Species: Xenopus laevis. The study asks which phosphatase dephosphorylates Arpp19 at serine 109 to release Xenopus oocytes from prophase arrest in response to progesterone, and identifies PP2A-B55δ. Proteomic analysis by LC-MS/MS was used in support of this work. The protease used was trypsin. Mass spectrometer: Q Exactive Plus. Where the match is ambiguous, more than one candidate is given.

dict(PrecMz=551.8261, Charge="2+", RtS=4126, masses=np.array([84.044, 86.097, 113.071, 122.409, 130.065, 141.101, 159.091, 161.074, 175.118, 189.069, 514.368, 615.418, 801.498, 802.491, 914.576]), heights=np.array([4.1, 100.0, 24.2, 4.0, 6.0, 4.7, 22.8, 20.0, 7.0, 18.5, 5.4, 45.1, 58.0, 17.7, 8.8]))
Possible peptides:
- GMIWTIILR | almost certain
Calculated mass: 1101.6369 Da
Intensity explained: 82%
Bonds covered: 5 of 8
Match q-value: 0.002
Measured neutral mass: 1101.638 Da
Order taken from the database: G1-M2
Fragment ions:
Imm-L/I: 86.097
y6: 801.498
y5: 615.418
Imm-W: 159.091
a2: 161.074
b2: 189.069
y7: 914.576
y1: 175.118
y4: 514.368